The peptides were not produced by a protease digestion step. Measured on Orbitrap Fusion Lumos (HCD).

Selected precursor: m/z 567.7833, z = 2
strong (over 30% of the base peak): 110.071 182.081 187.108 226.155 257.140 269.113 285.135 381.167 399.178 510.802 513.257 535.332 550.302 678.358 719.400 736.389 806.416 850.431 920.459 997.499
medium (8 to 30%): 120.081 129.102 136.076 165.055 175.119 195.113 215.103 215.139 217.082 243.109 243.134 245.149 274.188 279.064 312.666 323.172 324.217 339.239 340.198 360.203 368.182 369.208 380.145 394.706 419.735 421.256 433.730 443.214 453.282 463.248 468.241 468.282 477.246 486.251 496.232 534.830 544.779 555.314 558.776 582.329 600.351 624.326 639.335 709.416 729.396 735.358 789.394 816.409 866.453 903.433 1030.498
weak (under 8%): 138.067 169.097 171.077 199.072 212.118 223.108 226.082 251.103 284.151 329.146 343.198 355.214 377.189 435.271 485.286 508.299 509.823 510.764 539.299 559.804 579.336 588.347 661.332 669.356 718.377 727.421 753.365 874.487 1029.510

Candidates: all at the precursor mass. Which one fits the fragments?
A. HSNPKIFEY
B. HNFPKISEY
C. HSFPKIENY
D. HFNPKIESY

Which one? D, HFNPKIESY. Ion types: b and y; matched: 3 for A, 10 for B, 3 for C and 15 for D.

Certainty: 0.99
Peak identities:
* 110.07 = imm. H
* 120.08 = imm. F
* 136.08 = imm. Y
* 182.08 = y1
* 199.07 = internal ES-H2O
* 215.14 = internal IE-CO
* 217.08 = internal ES
* 226.16 = internal PK
* 243.13 = internal IE
* 251.10 = y2-H2O
* 257.14 = a2
* 269.11 = y2
* 285.14 = b2
* 312.67 = b5²⁺
* 339.24 = internal PKI
* 340.20 = internal NPK
* 360.20 = b6-H2O²⁺
* 369.21 = b6²⁺
* 380.15 = y3-H2O
* 381.17 = b3-H2O
* 399.18 = b3
* 433.73 = b7²⁺
* 453.28 = internal NPKI
* 468.24 = b8-H2O²⁺
* 468.28 = internal PKIE
* 477.25 = b8²⁺
* 496.23 = b4
* 555.31 = internal PKIES
* 558.78 = precursor-H2O²⁺
* 624.33 = b5
* 639.34 = y5
* 718.38 = y6-H2O
* 719.40 = b6-H2O
* 736.39 = y6
* 850.43 = y7
* 866.45 = b7
* 997.50 = y8